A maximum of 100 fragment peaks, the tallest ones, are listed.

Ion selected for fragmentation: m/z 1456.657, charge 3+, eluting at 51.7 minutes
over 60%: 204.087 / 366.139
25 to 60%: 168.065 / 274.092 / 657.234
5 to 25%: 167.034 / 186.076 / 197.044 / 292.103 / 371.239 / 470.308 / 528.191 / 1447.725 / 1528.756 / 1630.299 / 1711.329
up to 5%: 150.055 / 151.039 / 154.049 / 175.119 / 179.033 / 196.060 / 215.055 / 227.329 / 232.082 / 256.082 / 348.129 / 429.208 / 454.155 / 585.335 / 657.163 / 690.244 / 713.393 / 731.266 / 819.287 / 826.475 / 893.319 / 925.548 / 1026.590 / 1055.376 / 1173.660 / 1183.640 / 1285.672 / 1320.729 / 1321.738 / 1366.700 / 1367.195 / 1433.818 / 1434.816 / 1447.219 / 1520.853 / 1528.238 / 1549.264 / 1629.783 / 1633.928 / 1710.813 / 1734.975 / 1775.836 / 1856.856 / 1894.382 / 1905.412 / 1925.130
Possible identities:
  VSN[Glycan:HexNAc4Hex5NeuAc2]QTLSLFFTVLQDVPVR (prob. 90%)
Modified residues: an N-glycan of composition HexNAc4Hex5NeuAc2 on N3; Formula: C183H295N31O90; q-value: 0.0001; Precursor neutral mass: 4366.949 Da
Marked peaks: 168.065: HexNAc-2H2O oxonium, 175.119: y1, 186.076: HexNAc-H2O oxonium, 204.087: HexNAc oxonium, 274.092: NeuAc-H2O oxonium, 292.103: NeuAc oxonium, 366.139: HexHexNAc oxonium, 371.239: y3, 429.208: b4, 470.308: y4, 528.191: Hex2HexNAc oxonium, 585.335: y5, 657.234: HexHexNAcNeuAc oxonium, 713.393: y6, 826.475: y7, 925.548: y8, 1026.590: y9, 1173.660: y10, 1183.640: Y1++, 1320.729: y11, 1321.738: y11 isotope, 1433.818: y12, 1447.219: Y4++, 1447.725: Y4++ isotope, 1520.853: y13, 1528.238: Y5++, 1633.928: y14, 1734.975: y15

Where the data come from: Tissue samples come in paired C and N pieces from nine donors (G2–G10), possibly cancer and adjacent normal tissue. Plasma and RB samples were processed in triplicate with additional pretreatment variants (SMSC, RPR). Conditions of this sample: material: plasma. The digesting enzyme was trypsin. Fragmentation technique: HCD.